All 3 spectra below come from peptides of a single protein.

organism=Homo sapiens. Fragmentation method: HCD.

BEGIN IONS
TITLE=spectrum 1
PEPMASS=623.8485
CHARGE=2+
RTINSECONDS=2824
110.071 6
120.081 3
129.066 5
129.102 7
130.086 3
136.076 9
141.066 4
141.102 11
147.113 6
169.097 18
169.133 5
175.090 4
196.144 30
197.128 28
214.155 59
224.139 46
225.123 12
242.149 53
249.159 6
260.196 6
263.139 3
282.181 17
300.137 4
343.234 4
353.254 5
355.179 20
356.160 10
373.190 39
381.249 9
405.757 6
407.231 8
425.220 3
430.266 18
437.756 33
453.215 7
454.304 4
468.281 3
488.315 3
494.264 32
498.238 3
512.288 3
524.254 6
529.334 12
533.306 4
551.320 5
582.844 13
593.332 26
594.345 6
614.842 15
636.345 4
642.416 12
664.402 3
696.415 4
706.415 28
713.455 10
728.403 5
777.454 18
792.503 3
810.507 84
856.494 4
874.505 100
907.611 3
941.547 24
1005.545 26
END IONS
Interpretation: QLMPALVSM[Oxidation]LK - 0.99
Fragment matches:
147.113 → y(1) +K
260.196 → y(2) +L
407.231 → y(3) +M[Oxidation]
494.264 → y(4) +S
593.332 → y(5) +V
706.415 → y(6) +L
777.454 → y(7) +A
874.505 → y(8) +P
437.756 → y(8)++
1005.545 → y(9) +M
242.149 → b(2) +QL
373.190 → b(3) +M
129.102 → y(1)-H2O
130.086 → y(1)-NH3
343.234 → y(3)-CH4SO
430.266 → y(4)-CH4SO
529.334 → y(5)-CH4SO
642.416 → y(6)-CH4SO
713.455 → y(7)-CH4SO
810.507 → y(8)-CH4SO
856.494 → y(8)-H2O
405.757 → y(8)-CH4SO++
941.547 → y(9)-CH4SO
224.139 → b(2)-H2O
225.123 → b(2)-NH3
355.179 → b(3)-H2O
356.160 → b(3)-NH3
453.215 → b(4)-NH3
524.254 → b(5)-NH3
214.155 → a(2)
614.842 → p-H2O++
141.102 → int PA-CO
169.097 → int PA
282.181 → int PAL
300.137 → int MPA
381.249 → int PALV
468.281 → int PALVS

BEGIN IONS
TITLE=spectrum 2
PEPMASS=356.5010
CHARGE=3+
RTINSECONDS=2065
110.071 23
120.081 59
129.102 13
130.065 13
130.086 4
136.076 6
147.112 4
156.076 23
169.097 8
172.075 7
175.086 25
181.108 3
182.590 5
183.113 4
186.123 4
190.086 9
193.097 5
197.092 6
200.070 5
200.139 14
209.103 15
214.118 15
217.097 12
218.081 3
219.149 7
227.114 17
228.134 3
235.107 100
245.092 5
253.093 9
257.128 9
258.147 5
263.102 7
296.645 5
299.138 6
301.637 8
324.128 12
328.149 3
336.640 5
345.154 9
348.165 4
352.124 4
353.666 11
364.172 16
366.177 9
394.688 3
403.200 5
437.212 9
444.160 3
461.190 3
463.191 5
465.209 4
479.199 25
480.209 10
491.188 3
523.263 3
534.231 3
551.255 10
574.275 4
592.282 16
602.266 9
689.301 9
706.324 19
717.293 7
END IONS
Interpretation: DFVNLDHAH - 0.99
Fragment matches:
156.076 → y(1) +H
227.114 → y(2) +A
364.172 → y(3) +H
182.590 → y(3)++
479.199 → y(4) +D
592.282 → y(5) +L
296.645 → y(5)++
706.324 → y(6) +N
353.666 → y(6)++
403.200 → y(7)++ +V
263.102 → b(2) +DF
209.103 → y(2)-H2O
461.190 → y(4)-H2O
574.275 → y(5)-H2O
689.301 → y(6)-NH3
345.154 → y(6)-NH3++
394.688 → y(7)-NH3++
245.092 → b(2)-H2O
235.107 → a(2)
186.123 → int VN-CO
200.139 → int NL-CO
214.118 → int VN
228.134 → int NL
253.093 → int DH
324.128 → int DHA
366.177 → int LDH
437.212 → int LDHA
110.071 → Imm-H
120.081 → Imm-F

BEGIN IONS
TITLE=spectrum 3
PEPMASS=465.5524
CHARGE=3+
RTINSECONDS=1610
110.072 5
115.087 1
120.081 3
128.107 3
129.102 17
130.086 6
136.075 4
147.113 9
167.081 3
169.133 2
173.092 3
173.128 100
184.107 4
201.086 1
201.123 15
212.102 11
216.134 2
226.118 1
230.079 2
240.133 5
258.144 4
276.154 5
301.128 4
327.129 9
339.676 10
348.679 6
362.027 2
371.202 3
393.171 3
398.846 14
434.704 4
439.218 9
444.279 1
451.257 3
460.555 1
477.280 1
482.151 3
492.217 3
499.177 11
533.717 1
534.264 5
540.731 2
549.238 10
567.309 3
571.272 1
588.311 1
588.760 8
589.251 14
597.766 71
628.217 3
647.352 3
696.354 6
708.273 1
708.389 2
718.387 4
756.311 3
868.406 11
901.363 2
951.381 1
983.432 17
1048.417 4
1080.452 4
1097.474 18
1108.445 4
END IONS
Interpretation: SLPNDGDEKYEK - 0.99
Fragment matches:
147.113 → y(1) +K
276.154 → y(2) +E
439.218 → y(3) +Y
567.309 → y(4) +K
696.354 → y(5) +E
348.679 → y(5)++
868.406 → y(7) +GD
434.704 → y(7)++
983.432 → y(8) +D
492.217 → y(8)++
1097.474 → y(9) +N
549.238 → y(9)++
597.766 → y(10)++ +P
398.846 → y(10)+++
201.123 → b(2) +SL
129.102 → y(1)-H2O
130.086 → y(1)-NH3
258.144 → y(2)-H2O
339.676 → y(5)-H2O++
1080.452 → y(9)-NH3
540.731 → y(9)-NH3++
588.760 → y(10)-H2O++
589.251 → y(10)-NH3++
173.128 → a(2)
184.107 → int PN-CO
212.102 → int PN
230.079 → int ND
327.129 → int PND
499.177 → int PNDGD
628.217 → int PNDGDE
136.075 → Imm-Y

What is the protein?
Programmed cell death protein 2-like (PDCD2L, Q9BRP1).

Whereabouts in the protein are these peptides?
DFVNLDHAH (200-208), SLPNDGDEKYEK (229-240), QLMPALVSMLK (301-311).

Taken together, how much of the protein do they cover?
9% of the protein: 32 of 358 residues.